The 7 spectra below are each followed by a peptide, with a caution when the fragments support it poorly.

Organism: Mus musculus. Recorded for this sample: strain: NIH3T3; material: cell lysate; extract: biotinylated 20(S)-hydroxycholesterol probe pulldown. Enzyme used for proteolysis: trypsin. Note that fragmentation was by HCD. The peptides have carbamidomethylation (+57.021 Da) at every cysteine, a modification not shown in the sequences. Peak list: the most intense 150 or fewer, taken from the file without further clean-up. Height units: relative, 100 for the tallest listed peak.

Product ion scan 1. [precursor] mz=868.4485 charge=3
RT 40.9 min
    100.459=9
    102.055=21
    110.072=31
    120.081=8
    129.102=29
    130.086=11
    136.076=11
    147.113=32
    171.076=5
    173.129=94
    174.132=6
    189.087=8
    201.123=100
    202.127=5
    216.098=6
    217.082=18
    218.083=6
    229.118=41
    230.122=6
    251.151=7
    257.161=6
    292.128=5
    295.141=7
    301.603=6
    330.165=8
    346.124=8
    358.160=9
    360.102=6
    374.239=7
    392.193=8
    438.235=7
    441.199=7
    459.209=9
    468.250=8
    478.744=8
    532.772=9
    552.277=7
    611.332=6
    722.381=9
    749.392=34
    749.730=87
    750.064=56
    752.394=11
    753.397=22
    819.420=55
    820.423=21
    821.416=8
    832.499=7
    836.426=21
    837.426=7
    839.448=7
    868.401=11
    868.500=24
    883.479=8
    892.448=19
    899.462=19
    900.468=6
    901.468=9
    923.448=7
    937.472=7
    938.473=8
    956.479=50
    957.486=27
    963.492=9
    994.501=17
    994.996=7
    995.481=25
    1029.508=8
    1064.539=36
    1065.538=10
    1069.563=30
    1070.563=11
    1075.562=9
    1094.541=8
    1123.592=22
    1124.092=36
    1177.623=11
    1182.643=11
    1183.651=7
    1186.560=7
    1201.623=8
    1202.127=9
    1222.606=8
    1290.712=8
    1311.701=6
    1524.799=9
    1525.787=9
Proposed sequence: DLEPPSQAAGINVEIIHSEASANLK [0.99]
Modified residues: none | Share of listed intensity explained: 55% | Order not fixed by the main ion series: D1-L2, P4-A8, A9-I11, N12-V13, S18-A22, N23-L24
What each peak is: a2 = 201.123, y22(3+) 13C = 749.730, y22(3+) 13C2 = 750.064, y8 = 819.420, y9 = 956.479, b2 = 229.118, y22(2+) 13C = 1124.092, y22(3+) = 749.392, y1 = 147.113, imm H = 110.072, y10 = 1069.563, y1-18 = 129.102, y9 13C = 957.486, y22(2+) = 1123.592, imm E = 102.055, y8 13C = 820.423, y10 13C = 1070.563, y11 = 1182.643, y1-17 = 130.086, y14 = 1524.799, b3 = 358.160, a3 = 330.165, y9-18 = 938.473, y9(2+) = 478.744, y17(2+) = 883.479, internal PPSQAA = 552.277, y16-17(2+) = 839.448, y11 13C = 1183.651, y3 = 374.239, y12 = 1311.701, b2 13C = 230.122, a2 13C = 202.127

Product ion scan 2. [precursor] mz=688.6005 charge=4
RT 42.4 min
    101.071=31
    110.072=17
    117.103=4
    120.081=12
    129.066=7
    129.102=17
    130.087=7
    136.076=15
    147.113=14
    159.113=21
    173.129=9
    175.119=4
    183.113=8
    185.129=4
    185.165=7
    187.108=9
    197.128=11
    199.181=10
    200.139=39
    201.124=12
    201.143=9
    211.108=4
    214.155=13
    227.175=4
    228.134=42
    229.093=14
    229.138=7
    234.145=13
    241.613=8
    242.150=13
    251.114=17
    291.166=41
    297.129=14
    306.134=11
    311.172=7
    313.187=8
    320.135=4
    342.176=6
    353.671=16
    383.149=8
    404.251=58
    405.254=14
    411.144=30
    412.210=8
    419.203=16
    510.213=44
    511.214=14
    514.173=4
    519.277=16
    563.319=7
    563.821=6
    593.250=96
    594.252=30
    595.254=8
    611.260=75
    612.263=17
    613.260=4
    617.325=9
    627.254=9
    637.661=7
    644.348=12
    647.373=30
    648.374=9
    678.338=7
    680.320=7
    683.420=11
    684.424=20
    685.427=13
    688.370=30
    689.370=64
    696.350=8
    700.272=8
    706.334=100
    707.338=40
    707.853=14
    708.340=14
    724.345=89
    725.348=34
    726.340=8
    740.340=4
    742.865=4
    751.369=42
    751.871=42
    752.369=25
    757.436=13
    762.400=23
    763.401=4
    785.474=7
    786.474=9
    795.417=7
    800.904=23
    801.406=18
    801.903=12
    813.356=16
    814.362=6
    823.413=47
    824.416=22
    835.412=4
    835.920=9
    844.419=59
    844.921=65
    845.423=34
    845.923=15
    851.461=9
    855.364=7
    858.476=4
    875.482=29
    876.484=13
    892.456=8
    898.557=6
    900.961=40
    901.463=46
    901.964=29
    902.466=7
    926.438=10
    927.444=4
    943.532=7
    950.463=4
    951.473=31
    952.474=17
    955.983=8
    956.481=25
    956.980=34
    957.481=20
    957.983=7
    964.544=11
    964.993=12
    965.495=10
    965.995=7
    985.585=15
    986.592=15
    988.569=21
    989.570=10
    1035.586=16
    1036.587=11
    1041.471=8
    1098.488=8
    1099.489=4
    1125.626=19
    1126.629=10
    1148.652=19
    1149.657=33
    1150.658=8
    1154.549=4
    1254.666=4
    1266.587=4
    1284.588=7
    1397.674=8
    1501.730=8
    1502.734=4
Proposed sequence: (ac)-AHCVTLVQLSVSCEHLIDKDIGSK [0.99]
Modified residues: acetylation on the N-terminus | Share of listed intensity explained: 77% | Order not fixed by the main ion series: A1-H2
What each peak is: b6-18 = 706.334, b5-18 = 593.250, b6 = 724.345, b5 = 611.260, y15(2+) 13C = 844.921, y15(2+) = 844.419, y4 = 404.251, b7 = 823.413, y16(2+) 13C = 901.463, b4 = 510.213, y13(2+) 13C = 751.871, internal VQ = 228.134, y13(2+) = 751.369, y3 = 291.166, b6-18 13C = 707.338, y16(2+) = 900.961, internal VQ-28 = 200.139, b6 13C = 725.348, y15(2+) 13C2 = 845.423, y17-17(2+) 13C = 956.980, b8 = 951.473, imm Q = 101.071, b5-18 13C = 594.252, y6 = 647.373, b3 = 411.144, y8 = 875.482, y16(2+) 13C2 = 901.964, y13(2+) 13C2 = 752.369, y17-17(2+) = 956.481, y14(2+) = 800.904, y7 = 762.400, b7 13C = 824.416, y9 = 988.569, internal SV-28 = 159.113, y17-17(2+) 13C2 = 957.481, y10 = 1125.626, y14(2+) 13C = 801.406, imm H = 110.072, b8 13C = 952.474, b5 13C = 612.263, b2 = 251.114, y1-18 = 129.102, b6-18(2+) = 353.671, y5 = 519.277, y15(2+) 13C3 = 845.923, y1 = 147.113, y4 13C = 405.254, b5-18(2+) = 297.129, b4 13C = 511.214, y12(2+) = 707.853, b6-18 13C2 = 708.340, y2 = 234.145, internal QL-28 = 214.155, y8 13C = 876.484, internal QL = 242.150, y17(2+) = 964.993, y14(2+) 13C2 = 801.903, internal VT = 201.124, b5(2+) = 306.134, y9 13C = 989.570, internal LI-28 = 199.181, y17(2+) 13C = 965.495, y10 13C = 1126.629, internal SV = 187.108, internal VT-28 = 173.129, internal VQ-28 13C = 201.143, y6 13C = 648.374, y12-17 = 1397.674, b7(2+) = 412.210, internal VT-18 = 183.113, a6 = 696.350, y13 = 1501.730, b5-18 13C2 = 595.254, y17-18(2+) = 955.983, y16-17(2+) = 892.456, a3 = 383.149, a7 = 795.417, y10(2+) = 563.319, internal VQ 13C = 229.138, y1-17 = 130.087, y17(2+) 13C2 = 965.995, y16(2+) 13C3 = 902.466, y17-17(2+) 13C3 = 957.983, y10(2+) 13C = 563.821, internal SCEH = 514.173, y13 13C = 1502.734, b5 13C2 = 613.260, internal LI = 227.175, y11 = 1254.666, y7 13C = 763.401, y15-18(2+) = 835.412

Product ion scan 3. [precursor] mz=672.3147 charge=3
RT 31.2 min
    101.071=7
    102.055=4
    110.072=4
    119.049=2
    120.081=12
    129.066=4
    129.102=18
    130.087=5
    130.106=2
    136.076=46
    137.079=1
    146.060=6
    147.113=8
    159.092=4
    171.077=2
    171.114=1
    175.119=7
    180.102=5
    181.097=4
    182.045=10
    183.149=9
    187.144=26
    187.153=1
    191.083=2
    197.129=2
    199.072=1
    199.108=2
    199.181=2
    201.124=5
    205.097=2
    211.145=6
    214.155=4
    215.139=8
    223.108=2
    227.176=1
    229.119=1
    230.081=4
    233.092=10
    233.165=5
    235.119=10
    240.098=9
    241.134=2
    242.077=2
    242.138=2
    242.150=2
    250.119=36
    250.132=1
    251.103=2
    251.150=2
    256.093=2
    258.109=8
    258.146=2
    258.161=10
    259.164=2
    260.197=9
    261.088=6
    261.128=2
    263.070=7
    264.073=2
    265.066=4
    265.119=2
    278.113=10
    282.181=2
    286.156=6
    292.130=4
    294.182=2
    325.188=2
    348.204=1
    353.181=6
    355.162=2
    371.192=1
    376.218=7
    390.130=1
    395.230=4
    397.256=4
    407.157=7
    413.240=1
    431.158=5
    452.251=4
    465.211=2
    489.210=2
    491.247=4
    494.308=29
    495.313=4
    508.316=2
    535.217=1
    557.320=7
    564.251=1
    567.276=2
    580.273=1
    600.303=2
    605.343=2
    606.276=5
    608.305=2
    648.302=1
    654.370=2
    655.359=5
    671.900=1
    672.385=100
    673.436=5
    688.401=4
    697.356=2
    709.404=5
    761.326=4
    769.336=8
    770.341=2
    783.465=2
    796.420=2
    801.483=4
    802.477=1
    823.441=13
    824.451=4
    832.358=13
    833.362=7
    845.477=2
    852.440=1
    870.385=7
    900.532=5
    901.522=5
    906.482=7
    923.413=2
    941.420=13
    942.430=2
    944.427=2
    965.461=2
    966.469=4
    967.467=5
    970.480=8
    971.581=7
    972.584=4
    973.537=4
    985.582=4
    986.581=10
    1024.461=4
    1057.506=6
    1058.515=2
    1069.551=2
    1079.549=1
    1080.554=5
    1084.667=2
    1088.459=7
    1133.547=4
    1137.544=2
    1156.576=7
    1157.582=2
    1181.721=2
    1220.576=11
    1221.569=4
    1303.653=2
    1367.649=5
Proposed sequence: NYEQLFSYM(ox)NSQPHLK [0.99]
Modified residues: oxidation on M9 | Share of listed intensity explained: 36% | Order not fixed by the main ion series: N1-Y2, S11-Q12
What each peak is: imm Y = 136.076, a2 = 250.119, y4 = 494.308, y1-18 = 129.102, y7 = 823.441, imm F = 120.081, y10 = 1220.576, b2 = 278.113, y2 = 260.197, y1 = 147.113, y8 = 970.480, b3 = 407.157, y10-64 = 1156.576, imm Q = 101.071, y8-64 = 906.482, internal EQL-18 = 353.181, b2-17 = 261.088, y6 = 709.404, y1-17 = 130.087, y11 = 1367.649, y9 = 1133.547, imm E = 102.055, y7 13C = 824.451, y4 13C = 495.313, y10 13C = 1221.569, imm H = 110.072, y3 = 397.256, y10-64 13C = 1157.582, y9-64 = 1069.551, y5-17 = 605.343, y1-18 13C = 130.106, y11-64 = 1303.653, y9(2+) = 567.276, internal EQL = 371.192, b3-17 = 390.130, internal PHL = 348.204, b4 = 535.217, imm Y 13C = 137.079, b5 = 648.302

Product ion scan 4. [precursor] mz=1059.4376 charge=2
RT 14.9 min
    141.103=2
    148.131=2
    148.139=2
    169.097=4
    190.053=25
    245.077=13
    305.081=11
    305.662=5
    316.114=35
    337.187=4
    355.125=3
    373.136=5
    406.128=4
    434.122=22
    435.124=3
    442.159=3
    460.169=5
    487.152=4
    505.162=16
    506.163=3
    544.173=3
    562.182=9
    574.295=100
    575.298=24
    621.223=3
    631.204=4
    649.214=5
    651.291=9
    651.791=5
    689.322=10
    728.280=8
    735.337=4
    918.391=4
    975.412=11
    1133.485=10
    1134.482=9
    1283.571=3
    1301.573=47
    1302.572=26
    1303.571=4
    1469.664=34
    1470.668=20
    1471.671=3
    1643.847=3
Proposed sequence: (ac)-M(ox)DEAGSPAPAGTGGGDDPGGSTR [0.99]
Modified residues: acetylation on the N-terminus and oxidation on M1 | Share of listed intensity explained: 94% | Order not fixed by the main ion series: P7-A8, P9-A10, G11-T12, G14-D16, P18-R23
What each peak is: y6 = 574.295, y15 = 1301.573, internal DEA = 316.114, y17 = 1469.664, y15 13C = 1302.572, b1 = 190.053, y6 13C = 575.298, b3 = 434.122, y17 13C = 1470.668, b4 = 505.162, internal DE = 245.077, b2 = 305.081, y11 = 975.412, y7 = 689.322, y13 = 1133.485, y13 13C = 1134.482, b5 = 562.182, y15(2+) = 651.291, internal DEAG = 373.136, y15(2+) 13C = 651.791, b6 = 649.214, y15 13C2 = 1303.571, y10 = 918.391, y17(2+) = 735.337, b4-18 = 487.152, internal PA = 169.097, internal PAPA = 337.187, a3 = 406.128, b6-18 = 631.204, b4 13C = 506.163, y17 13C2 = 1471.671, y15-18 = 1283.571, a6 = 621.223, b3 13C = 435.124, b5-18 = 544.173, internal PA-28 = 141.103

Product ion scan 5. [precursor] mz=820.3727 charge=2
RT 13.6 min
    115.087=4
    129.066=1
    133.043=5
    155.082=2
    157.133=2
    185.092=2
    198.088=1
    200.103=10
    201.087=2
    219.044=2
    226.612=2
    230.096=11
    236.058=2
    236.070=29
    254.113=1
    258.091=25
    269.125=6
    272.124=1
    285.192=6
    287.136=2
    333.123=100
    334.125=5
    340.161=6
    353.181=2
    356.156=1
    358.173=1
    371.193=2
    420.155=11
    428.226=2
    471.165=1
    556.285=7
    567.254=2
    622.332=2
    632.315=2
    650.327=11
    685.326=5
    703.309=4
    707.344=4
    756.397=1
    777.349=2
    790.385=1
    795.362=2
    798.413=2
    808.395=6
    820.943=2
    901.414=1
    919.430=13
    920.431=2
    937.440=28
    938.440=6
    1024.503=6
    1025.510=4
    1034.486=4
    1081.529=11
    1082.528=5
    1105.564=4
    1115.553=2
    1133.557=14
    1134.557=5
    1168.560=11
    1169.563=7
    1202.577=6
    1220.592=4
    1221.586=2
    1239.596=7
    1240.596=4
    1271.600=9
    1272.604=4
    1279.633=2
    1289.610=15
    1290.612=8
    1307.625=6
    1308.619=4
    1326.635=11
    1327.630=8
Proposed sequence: EAAVAAHGTEPVSSPCG [0.99]
Modified residues: only the fixed ones | Share of listed intensity explained: 69% | Order not fixed by the main ion series: E1-A2, A5-H7, C16-G17
What each peak is: y3 = 333.123, y2 = 236.070, b10 = 937.440, internal PC = 258.091, b14-18 = 1289.610, b12 = 1133.557, b10-18 = 919.430, internal PC-28 = 230.096, b7 = 650.327, y4 = 420.155, b14-18 13C = 1290.612, b9 = 808.395, b14 = 1307.625, b10 13C = 938.440, b13-18 = 1202.577, y3 13C = 334.125, b12 13C = 1134.557, imm C(cam) = 133.043, y7 = 703.309, a12 = 1105.564, b11 = 1034.486, b14 13C = 1308.619, b8 = 707.344, b13 = 1220.592, a7 = 622.332, b12-18 = 1115.553, b2 = 201.087, b10-18 13C = 920.431, b7-18 = 632.315, internal SP = 185.092, a14 = 1279.633, b4-18 = 353.181, b4 = 371.193, b13 13C = 1221.586, b3 = 272.124, b9-18 = 790.385, b3-18 = 254.113

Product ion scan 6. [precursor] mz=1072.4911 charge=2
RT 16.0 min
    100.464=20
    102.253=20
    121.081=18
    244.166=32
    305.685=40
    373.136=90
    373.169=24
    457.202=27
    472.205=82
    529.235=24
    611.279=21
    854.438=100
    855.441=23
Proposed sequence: (ac)-SNEVETSTTNGQPDQQAAPK [0.60]
What each peak is: y8 = 854.438, b3 = 373.136, b4 = 472.205, y2 = 244.166, y8 13C = 855.441, internal PDQQAA = 611.279

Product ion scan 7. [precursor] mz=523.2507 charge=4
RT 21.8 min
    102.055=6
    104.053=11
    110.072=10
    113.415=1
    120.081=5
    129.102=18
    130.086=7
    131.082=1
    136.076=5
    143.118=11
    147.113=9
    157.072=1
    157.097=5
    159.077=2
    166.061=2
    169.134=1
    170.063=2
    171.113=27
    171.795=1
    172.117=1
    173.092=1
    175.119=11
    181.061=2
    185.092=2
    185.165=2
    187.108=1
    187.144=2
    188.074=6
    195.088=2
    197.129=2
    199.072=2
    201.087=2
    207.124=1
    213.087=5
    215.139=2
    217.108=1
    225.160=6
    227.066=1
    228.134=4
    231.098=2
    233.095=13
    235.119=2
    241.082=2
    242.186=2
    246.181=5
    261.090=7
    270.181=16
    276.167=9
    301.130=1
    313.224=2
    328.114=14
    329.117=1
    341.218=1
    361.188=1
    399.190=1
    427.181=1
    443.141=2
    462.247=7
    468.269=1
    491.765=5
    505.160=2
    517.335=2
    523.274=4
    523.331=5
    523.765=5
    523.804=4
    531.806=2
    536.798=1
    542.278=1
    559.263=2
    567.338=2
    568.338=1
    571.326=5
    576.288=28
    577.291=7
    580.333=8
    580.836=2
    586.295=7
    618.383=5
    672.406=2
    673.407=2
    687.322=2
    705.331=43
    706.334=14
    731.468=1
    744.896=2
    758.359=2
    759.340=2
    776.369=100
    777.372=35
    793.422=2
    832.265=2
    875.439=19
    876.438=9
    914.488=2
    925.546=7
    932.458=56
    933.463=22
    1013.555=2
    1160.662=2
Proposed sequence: MEEDPDDVPHGHITSLAVK [0.99]
Modified residues: none | Share of listed intensity explained: 18% | Order not fixed by the main ion series: M1-E2, E3-D4, G11-H12, S15-A17
What each peak is: y1-18 = 129.102, a2 = 233.095, imm M = 104.053, imm H = 110.072, y1 = 147.113, y11(2+) = 580.333, y1-17 = 130.086, b2 = 261.090, y9 = 925.546, imm E = 102.055, y11-18(2+) = 571.326, y6 = 618.383, y2 = 246.181, y11(2+) 13C = 580.836, y5 = 517.335, b4 = 505.160, y10(2+) = 531.806, b7 = 832.265, y15(2+) = 793.422, y14(2+) = 744.896, y7 = 731.468